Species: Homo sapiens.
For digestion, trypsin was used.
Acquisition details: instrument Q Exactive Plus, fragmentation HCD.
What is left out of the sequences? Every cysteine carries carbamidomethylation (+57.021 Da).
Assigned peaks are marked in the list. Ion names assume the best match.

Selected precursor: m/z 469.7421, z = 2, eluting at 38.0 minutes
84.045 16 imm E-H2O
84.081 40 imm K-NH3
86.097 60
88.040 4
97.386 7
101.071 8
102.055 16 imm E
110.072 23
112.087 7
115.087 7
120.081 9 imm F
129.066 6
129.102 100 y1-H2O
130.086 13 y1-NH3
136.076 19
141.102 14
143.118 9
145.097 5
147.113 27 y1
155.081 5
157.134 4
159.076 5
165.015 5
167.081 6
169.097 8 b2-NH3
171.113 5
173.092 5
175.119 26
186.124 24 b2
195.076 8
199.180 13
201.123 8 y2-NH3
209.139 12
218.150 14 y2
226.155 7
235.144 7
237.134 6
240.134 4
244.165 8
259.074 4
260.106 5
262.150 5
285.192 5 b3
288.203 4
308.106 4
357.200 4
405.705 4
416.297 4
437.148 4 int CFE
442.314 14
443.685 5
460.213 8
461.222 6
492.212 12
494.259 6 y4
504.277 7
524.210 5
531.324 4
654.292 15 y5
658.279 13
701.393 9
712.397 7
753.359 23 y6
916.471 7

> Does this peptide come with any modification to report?
None to report.

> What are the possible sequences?
GKVCFEAK
Assignment confidence: almost certain, 99%
Other candidates: -

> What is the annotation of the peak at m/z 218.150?
The signal at m/z 218.150 is annotated y2: the last 2 residues (AK), charge 1+.

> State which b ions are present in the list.
b2 and b3.

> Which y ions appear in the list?
y1, y2, y4, y5 and y6.